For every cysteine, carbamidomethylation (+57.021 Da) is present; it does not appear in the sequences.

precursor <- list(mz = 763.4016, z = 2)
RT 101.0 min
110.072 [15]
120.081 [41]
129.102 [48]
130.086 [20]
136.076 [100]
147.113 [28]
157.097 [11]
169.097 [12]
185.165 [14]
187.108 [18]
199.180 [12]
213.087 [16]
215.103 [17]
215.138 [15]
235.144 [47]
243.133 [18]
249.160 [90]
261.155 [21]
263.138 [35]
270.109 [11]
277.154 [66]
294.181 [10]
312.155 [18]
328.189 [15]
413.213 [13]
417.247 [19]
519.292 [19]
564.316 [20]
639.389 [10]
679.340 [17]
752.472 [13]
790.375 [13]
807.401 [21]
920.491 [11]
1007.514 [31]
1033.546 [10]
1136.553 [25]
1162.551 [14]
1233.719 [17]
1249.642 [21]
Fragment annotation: {"147.113": "y1 +K", "261.155": "y2 +N", "417.247": "y4 +GV", "564.316": "y5 +F", "679.340": "y6 +D", "807.401": "y7 +Q", "920.491": "y8 +I", "1007.514": "y9 +S", "1136.553": "y10 +E", "1249.642": "y11 +L", "277.154": "b2 +LY", "129.102": "y1-H2O", "130.086": "y1-NH3", "790.375": "y7-NH3", "249.160": "a2", "157.097": "internal GV", "215.138": "internal LE-CO", "243.133": "internal LE", "120.081": "imm. F", "136.076": "imm. Y"}
Rank 1: LYLESIQDFGVNK
P(correct): 99%
Other contenders: none close
Molecular formula: C70H108N16O22
Mass error: +4.1 ppm
Matched intensity: 66%
Cleavages seen: 10 of 12
Source protein: Uncharacterized protein (GEV33_011694, A0A8J6HAR9)
Protein positions: 261-273
Measured neutral mass: 1524.789 Da
Residues the ladder does not order: L1-Y2, G10-V11

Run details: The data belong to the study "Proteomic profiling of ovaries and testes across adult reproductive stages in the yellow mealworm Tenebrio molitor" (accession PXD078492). The sample material stems from Tenebrio molitor. Conditions of this sample: material: ovary; time: 1 days post-eclosion. Digest: trypsin. Instrument and fragmentation method: Q Exactive HF, HCD.